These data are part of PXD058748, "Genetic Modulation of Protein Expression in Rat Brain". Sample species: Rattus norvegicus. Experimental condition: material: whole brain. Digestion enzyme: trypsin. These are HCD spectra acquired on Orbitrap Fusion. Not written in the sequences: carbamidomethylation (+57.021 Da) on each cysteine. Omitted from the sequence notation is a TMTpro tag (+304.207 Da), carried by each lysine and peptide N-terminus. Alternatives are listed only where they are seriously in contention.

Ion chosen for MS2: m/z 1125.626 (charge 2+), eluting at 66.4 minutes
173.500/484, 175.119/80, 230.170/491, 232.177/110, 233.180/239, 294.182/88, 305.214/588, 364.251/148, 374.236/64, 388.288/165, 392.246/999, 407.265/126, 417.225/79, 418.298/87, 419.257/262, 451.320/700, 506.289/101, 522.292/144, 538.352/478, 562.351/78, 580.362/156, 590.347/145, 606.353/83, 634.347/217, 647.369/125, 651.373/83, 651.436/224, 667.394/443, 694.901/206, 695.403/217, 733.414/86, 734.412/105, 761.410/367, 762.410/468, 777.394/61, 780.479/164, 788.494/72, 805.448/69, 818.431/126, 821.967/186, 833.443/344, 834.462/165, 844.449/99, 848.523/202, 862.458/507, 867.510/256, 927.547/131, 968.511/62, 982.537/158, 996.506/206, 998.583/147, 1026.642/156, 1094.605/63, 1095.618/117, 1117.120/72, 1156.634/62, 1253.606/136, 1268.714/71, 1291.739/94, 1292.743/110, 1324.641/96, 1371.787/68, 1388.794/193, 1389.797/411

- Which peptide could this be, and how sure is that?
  {"SPTGNTPPVIDSISEK": 0.99}

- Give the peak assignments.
  392.25 b1
451.32 y1
305.21 tag ion
862.46 b6
667.39 y3
761.41 b5
867.51 y5
695.40 y10^2+ isotope
694.90 y10^2+
1388.79 y10
834.46 a6
780.48 y4
982.54 y6
580.36 y2
364.25 a1
590.35 b3
522.29 int PPVID
407.27 int PPVI
647.37 b4
1095.62 y7
1292.74 y9 isotope
844.45 b6-H2O
1291.74 y9
294.18 int PPV
733.41 a5
562.35 a3
1117.12 parent-NH3^2+
1268.71 b10